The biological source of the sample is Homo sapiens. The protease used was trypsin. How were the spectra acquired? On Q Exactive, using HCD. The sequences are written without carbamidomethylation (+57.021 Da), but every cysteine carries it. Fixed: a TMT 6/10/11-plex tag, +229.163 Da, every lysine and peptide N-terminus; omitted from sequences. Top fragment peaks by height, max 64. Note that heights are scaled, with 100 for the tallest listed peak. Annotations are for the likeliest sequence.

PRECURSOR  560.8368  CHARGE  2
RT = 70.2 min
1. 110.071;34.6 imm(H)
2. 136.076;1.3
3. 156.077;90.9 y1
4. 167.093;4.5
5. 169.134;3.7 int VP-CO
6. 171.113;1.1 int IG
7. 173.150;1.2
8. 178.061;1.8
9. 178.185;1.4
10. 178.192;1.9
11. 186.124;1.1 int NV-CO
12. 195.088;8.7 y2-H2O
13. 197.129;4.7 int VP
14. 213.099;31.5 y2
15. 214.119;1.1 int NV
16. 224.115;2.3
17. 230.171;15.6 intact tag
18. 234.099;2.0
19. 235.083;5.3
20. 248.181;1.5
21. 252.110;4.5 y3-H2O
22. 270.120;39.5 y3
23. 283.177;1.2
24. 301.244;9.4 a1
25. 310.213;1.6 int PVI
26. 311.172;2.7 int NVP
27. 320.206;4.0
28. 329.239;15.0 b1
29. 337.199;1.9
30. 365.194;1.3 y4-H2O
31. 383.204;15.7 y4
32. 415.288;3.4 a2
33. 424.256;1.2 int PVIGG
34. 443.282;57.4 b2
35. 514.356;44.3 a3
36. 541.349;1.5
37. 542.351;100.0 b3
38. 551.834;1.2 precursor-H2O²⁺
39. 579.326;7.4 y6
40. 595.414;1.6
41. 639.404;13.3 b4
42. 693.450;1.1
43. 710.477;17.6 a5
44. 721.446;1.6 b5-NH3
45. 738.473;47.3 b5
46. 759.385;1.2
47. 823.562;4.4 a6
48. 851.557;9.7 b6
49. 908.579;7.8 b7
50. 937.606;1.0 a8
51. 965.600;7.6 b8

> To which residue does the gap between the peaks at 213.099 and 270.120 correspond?
The spacing comes out at 57.021. That corresponds to glycine (G), residue mass 57.021.

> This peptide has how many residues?
Residues: 9.

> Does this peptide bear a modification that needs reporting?
Modifications to report: none.

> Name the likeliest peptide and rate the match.
VNVPVIGGH, near certain

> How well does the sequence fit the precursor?
m/z (calc) = 560.8374; error = -1.1 ppm.

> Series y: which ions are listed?
y1, y2, y3, y4 and y6.

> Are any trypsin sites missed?
No missed cleavages.